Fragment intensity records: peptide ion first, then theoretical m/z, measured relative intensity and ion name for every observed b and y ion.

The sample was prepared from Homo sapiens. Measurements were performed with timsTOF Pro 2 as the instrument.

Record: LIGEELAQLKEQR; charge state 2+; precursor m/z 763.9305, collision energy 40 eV
432.220, 0.579 "y3"
673.399, 0.965 "y5"
726.403, 0.781 "b7"
872.495, 0.342 "y7"
985.579, 0.640 "y8"
1114.621, 1.000 "y9"
1300.686, 0.491 "y11"
1352.742, 0.553 "b12"

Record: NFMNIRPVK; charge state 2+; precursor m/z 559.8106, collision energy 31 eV
343.234, 0.943 "y3"
393.159, 0.724 "b3"
499.335, 0.911 "y4"
507.202, 0.366 "b4"
612.419, 0.992 "y5"
726.462, 0.350 "y6"
776.387, 1.000 "b6"
857.503, 0.935 "y7"

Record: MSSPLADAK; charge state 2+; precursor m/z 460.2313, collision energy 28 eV
333.177, 1.000 "y3"
404.214, 0.708 "y4"
517.298, 0.914 "y5"
614.351, 0.732 "y6"
701.383, 0.708 "y7"
788.415, 0.921 "y8"

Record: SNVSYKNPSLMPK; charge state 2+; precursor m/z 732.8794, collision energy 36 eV
301.151, 0.971 "b3"
388.183, 0.577 "b4"
672.375, 0.854 "y6"
793.384, 0.599 "b7"
914.513, 0.671 "y8"
1077.576, 0.569 "y9"
1090.553, 0.380 "b10"
1164.608, 1.000 "y10"
1221.593, 0.613 "b11"

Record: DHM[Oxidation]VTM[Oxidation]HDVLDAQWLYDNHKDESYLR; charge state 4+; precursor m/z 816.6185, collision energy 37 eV
253.093, 0.263 "b2"
442.673, 0.527 "b7++"
500.187, 1.000 "b8++"
524.265, 0.912 "y8++"
538.298, 0.287 "y4"
549.721, 0.523 "b9++"
606.263, 0.642 "b10++"
667.341, 0.375 "y5"
699.295, 0.696 "b12++"
720.331, 0.639 "y11++"
747.280, 0.297 "b6"
763.324, 0.500 "b13++"
776.873, 0.331 "y12++"
782.368, 0.368 "y6"
869.913, 0.274 "y13++"
933.942, 0.331 "y14++"
969.461, 0.436 "y15++"
1026.974, 0.368 "y16++"
1047.522, 0.318 "y8"
1190.564, 0.277 "y19++"
1276.592, 0.267 "y10"

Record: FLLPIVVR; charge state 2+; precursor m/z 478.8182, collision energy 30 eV
261.160, 0.492 "b2"
373.256, 0.239 "y3"
486.340, 0.390 "y4"
583.393, 1.000 "y5"
584.381, 0.462 "b5"
696.477, 0.508 "y6"
809.561, 0.320 "y7"

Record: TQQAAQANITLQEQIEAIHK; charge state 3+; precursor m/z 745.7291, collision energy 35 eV
230.114, 0.452 "b2"
284.172, 0.559 "y2"
358.172, 0.759 "b3"
429.209, 0.310 "b4"
468.293, 0.410 "y4"
500.246, 0.348 "b5"
548.293, 0.779 "y9++"
597.336, 0.266 "y5"
604.835, 0.666 "y10++"
628.305, 0.393 "b6"
655.359, 0.396 "y11++"
699.342, 0.683 "b7"
710.420, 0.365 "y6"
711.901, 0.376 "y12++"
768.923, 0.417 "y13++"
804.441, 0.783 "y14++"
813.385, 0.166 "b8"
838.478, 0.238 "y7"
868.471, 0.527 "y15++"
903.989, 0.455 "y16++"
939.508, 0.486 "y17++"
967.521, 0.310 "y8"
1003.537, 1.000 "y18++"
1027.517, 0.276 "b10"
1095.579, 0.038 "y9"
1208.663, 0.241 "y10"
1309.711, 0.300 "y11"
1525.760, 0.293 "b14"
1536.838, 0.214 "y13"

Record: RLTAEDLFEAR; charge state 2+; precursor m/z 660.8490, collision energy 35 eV
246.156, 0.405 "y2"
442.277, 0.309 "b4"
571.320, 0.515 "b5"
635.351, 0.350 "y5"
686.347, 1.000 "b6"
750.378, 0.361 "y6"
799.431, 0.229 "b7"
879.421, 0.207 "y7"
946.499, 0.242 "b8"
950.458, 0.174 "y8"
1051.505, 0.405 "y9"
1075.542, 0.350 "b9"
1146.579, 0.141 "b10"
1164.589, 0.275 "y10"

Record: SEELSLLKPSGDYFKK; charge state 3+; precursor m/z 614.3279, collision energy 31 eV
275.208, 0.088 "y2"
346.124, 0.912 "b3"
471.240, 0.423 "y8++"
535.287, 0.523 "y9++"
546.241, 0.326 "b5"
585.340, 0.582 "y4"
591.830, 0.502 "y10++"
691.888, 0.669 "y12++"
748.430, 0.762 "y13++"
812.951, 1.000 "y14++"
844.420, 0.368 "y7"
877.472, 0.431 "y15++"
941.473, 0.255 "y8"
1069.568, 0.477 "y9"

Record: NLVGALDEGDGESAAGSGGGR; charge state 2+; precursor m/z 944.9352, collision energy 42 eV
346.183, 1.000 "y4"
561.274, 0.297 "y7"
568.345, 0.826 "b6"
683.372, 0.472 "b7"
1321.525, 0.297 "y15"
1562.668, 0.169 "y18"